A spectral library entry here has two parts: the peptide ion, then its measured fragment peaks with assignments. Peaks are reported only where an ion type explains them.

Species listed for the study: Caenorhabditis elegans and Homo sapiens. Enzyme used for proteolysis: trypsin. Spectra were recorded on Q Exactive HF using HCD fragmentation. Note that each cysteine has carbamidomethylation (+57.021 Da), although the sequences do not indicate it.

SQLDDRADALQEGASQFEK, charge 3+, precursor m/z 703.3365
147.1129|682 "y1"
157.1336|714 "internal AL-CO"
185.1286|478 "internal AL"
198.0879|179 "b2-H2O"
199.0716|148 "b2-NH3"
216.0983|999 "b2"
230.1137|185 "internal QE-CO"
240.0981|121 "internal QE-H2O"
242.1495|197 "internal QL"
258.1092|178 "internal QE"
258.1453|323 "y2-H2O"
276.1562|248 "y2"
344.1590|119 "internal GASQ"
423.2247|355 "y3"
503.2336|280 "y9-H2O++"
534.2597|123 "y4-NH3"
638.3180|338 "y5"
709.3512|141 "y6"
766.3743|657 "y7"
832.9007|264 "y15++"
877.4041|174 "y8-H2O"
890.4170|139 "y16++"
895.4161|518 "y8"
901.4083|340 "b8"
938.4376|160 "y17-NH3++"
946.9561|367 "y17++"
972.4414|671 "b9"
1006.4508|342 "y9-NH3"
1023.4719|138 "y9"
1057.5300|212 "a10"
1085.5269|490 "b10"
Match probability: 99%